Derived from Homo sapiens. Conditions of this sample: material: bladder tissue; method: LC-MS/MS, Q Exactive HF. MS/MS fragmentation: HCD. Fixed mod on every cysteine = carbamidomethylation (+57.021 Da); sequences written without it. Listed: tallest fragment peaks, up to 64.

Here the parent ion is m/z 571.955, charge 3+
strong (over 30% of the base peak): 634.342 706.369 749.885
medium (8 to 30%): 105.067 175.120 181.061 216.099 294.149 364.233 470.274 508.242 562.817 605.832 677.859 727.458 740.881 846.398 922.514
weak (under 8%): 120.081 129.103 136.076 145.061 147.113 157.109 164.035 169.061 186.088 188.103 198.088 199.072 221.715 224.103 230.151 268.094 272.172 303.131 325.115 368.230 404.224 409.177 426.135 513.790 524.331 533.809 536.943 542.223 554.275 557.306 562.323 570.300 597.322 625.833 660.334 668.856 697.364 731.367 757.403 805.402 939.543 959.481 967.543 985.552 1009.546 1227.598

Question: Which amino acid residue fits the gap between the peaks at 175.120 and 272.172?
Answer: Gap: 97.052 | Match: proline (P) | Residue mass: 97.053

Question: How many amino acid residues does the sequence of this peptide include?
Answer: Length: 17 residues.

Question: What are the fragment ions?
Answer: [(145.061, "internal-SG"), (157.109, "y1-H2O+"), (175.120, "y1+"), (188.103, "a2+"), (198.088, "b2-H2O+"), (199.072, "b2-NH3+"), (216.099, "b2+"), (272.172, "y2+"), (303.131, "b3+"), (364.233, "y6++"), (470.274, "y8++"), (513.790, "y9++"), (524.331, "y4-NH3+"), (557.306, "y10++"), (597.322, "y11-NH3++"), (605.832, "y11++"), (625.833, "y12-NH3++"), (634.342, "y12++"), (668.856, "y13-H2O++"), (677.859, "y13++"), (697.364, "y14-H2O++"), (706.369, "y14++"), (727.458, "y6+"), (740.881, "y15-H2O++"), (749.885, "y15++"), (805.402, "y16-NH3++"), (922.514, "y8-NH3+"), (939.543, "y8+"), (1009.546, "y9-NH3+")]

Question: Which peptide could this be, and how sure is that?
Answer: SQSGSGPSSPDSVLRPR
Confidence: 0.99